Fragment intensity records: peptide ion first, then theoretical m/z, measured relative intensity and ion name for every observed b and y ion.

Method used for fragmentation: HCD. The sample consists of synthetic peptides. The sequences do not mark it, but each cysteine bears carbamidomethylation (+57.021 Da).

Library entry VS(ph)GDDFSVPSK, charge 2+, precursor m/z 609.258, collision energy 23
147.113 70 y1
267.074 130 b2
331.198 999 y3
430.266 50 y4
517.298 110 y5
664.366 100 y6
779.393 80 y7
887.318 100 b8
951.442 150 y9
1118.440 150 y10

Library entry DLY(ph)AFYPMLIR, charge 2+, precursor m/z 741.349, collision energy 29
175.119 150 y1
229.118 180 b2
288.203 90 y2
472.148 450 b3
543.185 330 b4
629.380 999 y5
690.253 120 b5
792.444 569 y6
939.512 509 y7
1010.549 549 y8
1253.579 450 y9

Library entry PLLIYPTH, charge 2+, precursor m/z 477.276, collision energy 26
156.077 280 y1
211.144 909 b2
257.124 30 y2
324.228 529 b3
354.177 529 y3
372.208 30 y6^2
428.750 30 y7^2
437.312 180 b4
517.241 559 y4
600.376 90 b5
630.325 460 y5
697.428 10 b6
743.409 999 y6
798.476 50 b7
856.493 220 y7

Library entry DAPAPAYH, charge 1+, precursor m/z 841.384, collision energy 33
156.077 519 y1
187.071 20 b2
284.124 180 b3
319.140 450 y2
355.161 120 b4
390.177 60 y3
452.214 30 b5
487.230 999 y4
523.251 60 b6
558.267 70 y5
655.320 270 y6
686.314 50 b7
726.357 90 y7

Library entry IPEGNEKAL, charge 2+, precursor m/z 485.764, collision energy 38
132.102 410 y1
203.139 450 y2
211.144 150 b2
331.234 360 y3
340.187 30 b3
420.217 110 b8^2
429.222 999 y8^2
460.277 90 y4
511.251 40 b5
574.320 40 y5
631.341 500 y6
640.294 80 b6
760.384 539 y7
768.389 50 b7
839.426 50 b8
857.436 380 y8

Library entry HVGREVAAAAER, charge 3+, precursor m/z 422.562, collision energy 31
175.119 210 y1
225.632 30 b4^2
237.135 140 b2
290.154 60 b5^2
304.162 10 y2
339.688 60 b6^2
375.199 130 y3
410.725 90 b8^2
446.236 210 y4
481.762 40 b10^2
515.275 849 y10^2
517.273 140 y5
546.283 20 b11^2
564.810 999 y11^2
579.300 10 b5
588.310 130 y6
678.368 20 b6
687.378 50 y7
749.405 10 b7
816.421 30 y8
820.442 20 b8
891.480 20 b9

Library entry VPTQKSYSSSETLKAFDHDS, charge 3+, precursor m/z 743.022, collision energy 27
197.128 500 b2
358.136 500 y3
517.251 250 y9^2
554.330 250 b5
620.231 250 y5
648.309 250 b12^2
691.268 999 y6
804.425 250 b7
819.363 749 y7
837.368 999 y15^2
901.416 749 y16^2
932.447 250 y8
935.465 500 b17^2
965.445 250 y17^2
1015.969 749 y18^2
1033.495 250 y9
1064.495 250 y19^2

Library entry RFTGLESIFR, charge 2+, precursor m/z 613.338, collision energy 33
175.119 999 y1
304.177 50 b2
322.187 110 y2
352.690 40 b6^2
396.206 110 b7^2
435.271 50 y3
462.246 70 b4
522.303 490 y4
575.330 120 b5
651.346 80 y5
704.373 529 b6
791.405 480 b7
821.452 250 y7
904.489 569 b8
922.499 470 y8
1051.557 390 b9
1069.568 629 y9

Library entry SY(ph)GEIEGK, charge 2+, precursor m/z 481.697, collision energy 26
147.113 140 y1
204.134 450 y2
331.069 569 b2
333.177 250 y3
388.090 100 b3
446.261 170 y4
517.133 280 b4
575.304 70 y5
630.217 160 b5
632.325 999 y6
759.260 60 b6
816.281 10 b7
875.355 210 y7

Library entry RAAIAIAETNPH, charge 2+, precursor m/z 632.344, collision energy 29
156.077 210 y1
253.130 999 y2
298.698 10 b6^2
334.216 50 b7^2
367.172 40 y3
398.737 40 b8^2
412.267 30 b4
449.261 50 b9^2
468.220 70 y4
483.304 50 b5
506.283 20 b10^2
554.809 30 b11^2
596.388 160 b6
597.263 30 y5
667.425 120 b7
668.300 60 y6
781.384 20 y7
796.468 160 b8
852.421 20 y8
897.515 100 b9
1011.558 979 b10

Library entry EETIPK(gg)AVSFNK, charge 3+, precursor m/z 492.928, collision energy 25
147.113 20 y1
259.092 20 b2
261.156 30 y2
297.666 10 y5^2
360.140 30 b3
408.224 20 y3
454.253 60 y7^2
473.224 20 b4
495.256 190 y4
502.780 999 y8^2
559.322 30 y9^2
594.325 120 y5
609.846 10 y10^2
665.362 130 y6
1004.552 50 y8

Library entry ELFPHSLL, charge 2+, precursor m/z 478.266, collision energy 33
132.102 430 y1
243.134 240 b2
357.203 80 y6^2
469.277 609 y4
566.330 999 y5
713.398 350 y6

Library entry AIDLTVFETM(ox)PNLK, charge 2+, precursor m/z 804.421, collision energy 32
147.113 40 y1
185.128 280 b2
260.197 50 y2
300.155 999 b3
374.240 30 y3
413.239 90 b4
471.293 919 y4
498.247 10 y8^2
514.287 130 b5
613.356 30 b6
618.328 110 y5
719.376 190 y6
848.418 180 y7
995.487 509 y8
1094.555 200 y9
1195.603 170 y10
1308.687 20 y11
1423.714 50 y12

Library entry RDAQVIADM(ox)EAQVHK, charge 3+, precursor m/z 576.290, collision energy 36
147.113 170 y1
236.119 30 b4^2
284.172 220 y2
285.653 20 b5^2
342.195 20 b6^2
343.172 50 b3
383.240 80 y3
471.231 579 b4
487.224 20 y8^2
511.299 30 y4
570.299 999 b5
582.336 150 y5
683.383 240 b6
711.378 110 y6
754.421 90 b7
858.414 70 y7
869.448 170 b8
973.441 60 y8
1044.478 90 y9